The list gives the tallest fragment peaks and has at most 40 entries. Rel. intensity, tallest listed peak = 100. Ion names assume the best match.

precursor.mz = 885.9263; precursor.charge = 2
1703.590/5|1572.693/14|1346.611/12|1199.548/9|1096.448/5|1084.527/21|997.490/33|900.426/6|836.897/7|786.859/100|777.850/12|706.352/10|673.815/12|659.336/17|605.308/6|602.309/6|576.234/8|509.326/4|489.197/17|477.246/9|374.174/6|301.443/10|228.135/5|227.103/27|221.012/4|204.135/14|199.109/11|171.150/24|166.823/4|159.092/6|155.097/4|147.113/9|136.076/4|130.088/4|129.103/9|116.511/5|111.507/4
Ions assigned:
ion	m/z
y1	147.113
y2	204.135
y4	477.246
y5	605.308
y6	706.352
y8	900.426
y9	997.490
y10	1084.527
y11	1199.548
y12	1346.611
y12^2	673.815
y14	1572.693
y14^2	786.859
y1-H2O	129.103
y1-NH3	130.088
y14-H2O^2	777.850
a2	171.150
int. PE-CO	199.109
int. PE	227.103
int. PEF	374.174
int. PEFD	489.197
int. PEFDS	576.234
imm(W)	159.092
Peptide candidates:
1) VVPEFDSPGHTQSWGK [firm, 99%]
Modifications: none
Molecular formula: C80H115N21O25
Theoretical neutral mass: 1769.8373 Da
Error: +0.4 ppm
Matched intensity: 82%
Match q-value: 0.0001
From protein: Beta-hexosaminidase (hexa, A0A8M9PGT9)
Taxon: Danio rerio
Observed mass: 1769.838 Da

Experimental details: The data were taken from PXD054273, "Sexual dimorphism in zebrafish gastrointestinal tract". Sample: Danio rerio. Conditions of this sample: material: gastrointestinal tract. The proteins underwent trypsin digestion. Acquisition details: instrument Q Exactive HF, fragmentation HCD.